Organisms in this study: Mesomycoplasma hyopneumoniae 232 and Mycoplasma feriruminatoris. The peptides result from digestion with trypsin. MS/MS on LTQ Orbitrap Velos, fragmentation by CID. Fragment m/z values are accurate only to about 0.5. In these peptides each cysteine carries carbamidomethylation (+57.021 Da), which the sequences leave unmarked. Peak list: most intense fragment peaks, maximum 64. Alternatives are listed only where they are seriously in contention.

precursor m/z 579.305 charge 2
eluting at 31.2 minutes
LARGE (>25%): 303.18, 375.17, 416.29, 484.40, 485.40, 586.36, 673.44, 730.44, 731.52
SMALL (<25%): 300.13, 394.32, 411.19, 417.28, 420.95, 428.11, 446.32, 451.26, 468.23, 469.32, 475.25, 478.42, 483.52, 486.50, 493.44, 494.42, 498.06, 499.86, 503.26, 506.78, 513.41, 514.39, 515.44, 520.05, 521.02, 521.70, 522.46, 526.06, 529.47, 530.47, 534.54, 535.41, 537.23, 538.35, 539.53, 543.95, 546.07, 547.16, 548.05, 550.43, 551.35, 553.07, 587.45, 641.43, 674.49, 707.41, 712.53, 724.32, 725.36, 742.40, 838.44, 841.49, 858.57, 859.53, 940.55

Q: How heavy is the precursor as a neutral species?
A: It comes to 1156.595 Da, via (m/z − 1.00728) × 2.

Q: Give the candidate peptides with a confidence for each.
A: AGGNQGSGLIQR
Confidence in the match: very high, 99%

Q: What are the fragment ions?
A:
ion	m/z
b4+	300.13
y2+	303.18
b5-NH3+	411.19
y3+	416.29
y3+ iso1	417.28
y8-H2O++	420.95
b5+	428.11
b6-NH3+	468.23
y10++	515.44
y4+	529.47
y4+ iso1	530.47
y11++	543.95
y5+	586.36
y5+ iso1	587.45
y6+	673.44
y6+ iso1	674.49
b9-H2O+	724.32
b9-NH3+	725.36
y7+	730.44
y7+ iso1	731.52
b9+	742.40
b10-NH3+	838.44
y8-NH3+	841.49
y8+	858.57
y8+ iso1	859.53

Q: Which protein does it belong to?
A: Uncharacterized protein (mhp493, Q600G2, Mesomycoplasma hyopneumoniae), residues 1385 to 1396.

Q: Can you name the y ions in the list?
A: y2, y3, y4, y5, y6, y7, y8, y10 and y11.